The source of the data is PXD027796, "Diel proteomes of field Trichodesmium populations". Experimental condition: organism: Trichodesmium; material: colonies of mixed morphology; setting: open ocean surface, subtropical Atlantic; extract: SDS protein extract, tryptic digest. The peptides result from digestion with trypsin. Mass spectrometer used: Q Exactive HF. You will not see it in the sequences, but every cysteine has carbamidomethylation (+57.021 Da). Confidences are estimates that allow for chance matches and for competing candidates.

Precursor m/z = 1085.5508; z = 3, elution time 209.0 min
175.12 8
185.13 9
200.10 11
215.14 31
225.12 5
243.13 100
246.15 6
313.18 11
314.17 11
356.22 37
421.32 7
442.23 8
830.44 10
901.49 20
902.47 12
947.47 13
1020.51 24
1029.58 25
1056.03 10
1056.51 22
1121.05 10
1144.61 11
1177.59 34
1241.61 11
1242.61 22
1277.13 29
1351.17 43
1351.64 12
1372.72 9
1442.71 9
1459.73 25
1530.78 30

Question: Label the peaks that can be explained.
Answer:
175.12,y1+
185.13,internal LA
200.10,internal AQ
215.14,a2+
225.12,b2-H2O+
243.13,b2+
246.15,y2+
313.18,internal LAQ
314.17,internal ELA
356.22,b3+
442.23,internal ELAQ
830.44,y7+
901.49,y8+
902.47,b8+
1020.51,y18++
1029.58,y9+
1056.03,y19++
1144.61,y10+
1177.59,b21++
1241.61,y22++
1277.13,y23++
1372.72,y12+
1442.71,y13-NH3+
1459.73,y13+
1530.78,y14+

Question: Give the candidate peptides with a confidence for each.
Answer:
  LELAQFAELEAFSQFASDLDKATQNQLAR (prob. 0.99)

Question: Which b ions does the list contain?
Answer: b2, b3, b8 and b21.

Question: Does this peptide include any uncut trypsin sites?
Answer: After K21; 1 in total.

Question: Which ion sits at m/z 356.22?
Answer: m/z 356.22 is identified as b3+, representing the first 3 residues (LEL), charge 1+.

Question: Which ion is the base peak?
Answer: At m/z 243.13: b2+, corresponding to the first 2 residues (LE), charge 1+.